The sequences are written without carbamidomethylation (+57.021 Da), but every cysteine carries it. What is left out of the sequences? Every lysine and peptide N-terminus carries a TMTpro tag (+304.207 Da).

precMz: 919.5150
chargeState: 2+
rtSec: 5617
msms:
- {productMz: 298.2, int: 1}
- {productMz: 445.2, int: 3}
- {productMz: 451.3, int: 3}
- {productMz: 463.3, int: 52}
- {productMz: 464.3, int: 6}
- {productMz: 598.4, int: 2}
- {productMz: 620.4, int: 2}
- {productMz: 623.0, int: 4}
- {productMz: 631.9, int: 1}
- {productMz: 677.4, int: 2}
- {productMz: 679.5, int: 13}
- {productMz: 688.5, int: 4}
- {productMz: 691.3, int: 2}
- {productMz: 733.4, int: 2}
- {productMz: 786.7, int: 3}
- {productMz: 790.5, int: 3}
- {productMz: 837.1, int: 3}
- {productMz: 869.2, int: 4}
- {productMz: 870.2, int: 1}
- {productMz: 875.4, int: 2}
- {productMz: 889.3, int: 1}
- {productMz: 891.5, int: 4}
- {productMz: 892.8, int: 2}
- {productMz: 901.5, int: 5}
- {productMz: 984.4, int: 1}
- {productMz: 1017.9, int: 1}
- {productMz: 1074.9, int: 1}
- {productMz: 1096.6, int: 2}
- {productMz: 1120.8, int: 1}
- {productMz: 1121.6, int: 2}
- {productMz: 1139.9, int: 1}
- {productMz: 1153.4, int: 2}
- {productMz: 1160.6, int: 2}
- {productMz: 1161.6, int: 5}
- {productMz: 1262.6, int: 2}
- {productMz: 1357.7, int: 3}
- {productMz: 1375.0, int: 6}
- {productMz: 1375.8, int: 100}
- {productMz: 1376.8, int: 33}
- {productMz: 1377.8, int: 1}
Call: LATQSNEITIPVTF
Conf.: 0.90
Other possibilities: -
Precursor mass error: -0.2 ppm
Explained intensity: 73%
Backbone bonds with an ion: 3 of 13
Precursor neutral mass: 1837.015 Da
Peptide ends: one end was not made by the enzyme
Fragment ions:
mz,ion
463.3,y(4)
677.4,y(6)
790.5,y(7)
1161.6,b(8)
1375.8,b(10)
445.2,y(4)-H2O
1357.7,b(10)-H2O
891.5,a(6)
464.3,y(4) 13C
1376.8,b(10) 13C

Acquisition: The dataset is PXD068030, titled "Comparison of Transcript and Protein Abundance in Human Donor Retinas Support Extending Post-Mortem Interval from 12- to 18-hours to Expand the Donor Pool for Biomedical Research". Sample species: Homo sapiens. Proteins were subjected to digestion with trypsin. Measured on Orbitrap Eclipse (CID). Fragment masses are of low resolution, good to about 0.5 m/z.